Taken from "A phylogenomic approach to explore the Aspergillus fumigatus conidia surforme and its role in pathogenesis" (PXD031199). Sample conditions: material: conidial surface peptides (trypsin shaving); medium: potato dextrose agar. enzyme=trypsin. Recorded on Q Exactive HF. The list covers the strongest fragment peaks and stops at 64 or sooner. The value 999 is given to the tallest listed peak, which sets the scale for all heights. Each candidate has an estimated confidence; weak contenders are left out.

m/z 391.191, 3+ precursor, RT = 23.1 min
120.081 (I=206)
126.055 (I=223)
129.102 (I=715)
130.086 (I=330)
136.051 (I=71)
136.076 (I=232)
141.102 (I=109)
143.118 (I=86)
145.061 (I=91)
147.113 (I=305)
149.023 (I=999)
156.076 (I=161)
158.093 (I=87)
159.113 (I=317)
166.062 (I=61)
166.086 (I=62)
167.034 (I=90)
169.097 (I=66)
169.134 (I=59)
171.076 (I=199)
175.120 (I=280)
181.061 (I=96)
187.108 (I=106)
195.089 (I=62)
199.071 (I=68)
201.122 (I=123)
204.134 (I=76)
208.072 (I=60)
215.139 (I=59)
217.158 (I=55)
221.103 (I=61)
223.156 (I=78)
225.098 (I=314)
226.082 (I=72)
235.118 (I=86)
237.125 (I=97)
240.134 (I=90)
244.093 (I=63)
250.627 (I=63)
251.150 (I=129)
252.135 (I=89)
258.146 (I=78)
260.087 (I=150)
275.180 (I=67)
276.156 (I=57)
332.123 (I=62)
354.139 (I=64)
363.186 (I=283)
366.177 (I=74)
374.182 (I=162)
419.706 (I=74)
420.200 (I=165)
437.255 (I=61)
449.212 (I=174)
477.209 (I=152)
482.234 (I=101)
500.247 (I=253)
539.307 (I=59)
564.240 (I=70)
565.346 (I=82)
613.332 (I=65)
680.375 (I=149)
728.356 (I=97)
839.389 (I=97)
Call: ESVQDLHSEK (very strong)
PTMs: none
Chemical formula: C48H78N14O20
Calculated mass: 1170.5517 Da
Matched intensity: 31%
Cleavages seen: 6 of 9
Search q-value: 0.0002
Precursor neutral mass: 1170.551 Da
Residues whose order the peaks leave open: E1-Q4
Ion assignments:
129.102,y_1-H2O
130.086,y_1-NH3
147.113,y_1
363.186,y_3
500.247,y_4
420.200,y_7-NH3++
482.234,y_4-H2O
728.356,y_6
839.389,y_7-NH3
258.146,y_2-H2O
366.177,internal DLH
419.706,y_7-H2O++
199.071,b_2-H2O
613.332,y_5
354.139,internal HSE
250.627,y_4++
276.156,y_2